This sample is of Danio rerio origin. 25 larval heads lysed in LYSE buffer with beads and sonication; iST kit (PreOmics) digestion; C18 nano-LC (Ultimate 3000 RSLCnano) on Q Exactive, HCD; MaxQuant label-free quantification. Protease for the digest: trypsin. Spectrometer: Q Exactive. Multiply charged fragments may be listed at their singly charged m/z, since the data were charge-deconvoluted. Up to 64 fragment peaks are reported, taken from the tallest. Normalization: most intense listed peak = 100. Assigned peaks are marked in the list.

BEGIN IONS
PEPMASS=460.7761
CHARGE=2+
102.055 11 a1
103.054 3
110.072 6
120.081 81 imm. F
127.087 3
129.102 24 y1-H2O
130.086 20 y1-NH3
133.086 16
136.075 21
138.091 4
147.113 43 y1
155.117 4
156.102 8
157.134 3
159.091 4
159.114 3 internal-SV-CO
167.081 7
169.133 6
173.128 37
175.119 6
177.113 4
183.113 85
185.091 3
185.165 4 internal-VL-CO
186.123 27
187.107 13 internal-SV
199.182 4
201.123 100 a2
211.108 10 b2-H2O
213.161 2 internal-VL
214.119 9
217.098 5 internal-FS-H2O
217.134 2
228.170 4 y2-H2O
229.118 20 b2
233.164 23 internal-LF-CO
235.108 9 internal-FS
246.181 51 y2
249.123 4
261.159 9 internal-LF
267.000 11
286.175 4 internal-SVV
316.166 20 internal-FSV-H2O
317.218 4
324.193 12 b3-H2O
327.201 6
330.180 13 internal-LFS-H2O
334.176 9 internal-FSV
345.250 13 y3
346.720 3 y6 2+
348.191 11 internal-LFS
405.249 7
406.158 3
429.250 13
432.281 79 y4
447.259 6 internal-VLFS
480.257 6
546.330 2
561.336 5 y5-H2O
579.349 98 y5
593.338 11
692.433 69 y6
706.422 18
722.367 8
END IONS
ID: EVLFSVVK [0.99]
Modified residues: none
Elemental formula: C44H73N9O12
Theoretical neutral mass: 919.5379 Da
Precursor mass error: -0.2 ppm
Bond coverage: 6 of 7
Source protein: Basement membrane-specific heparan sulfate proteoglycan core protein isoform X1 (hspg2, A0A8M9PWV8)
Measured neutral mass: 919.538 Da
Order taken from the database: E1-V2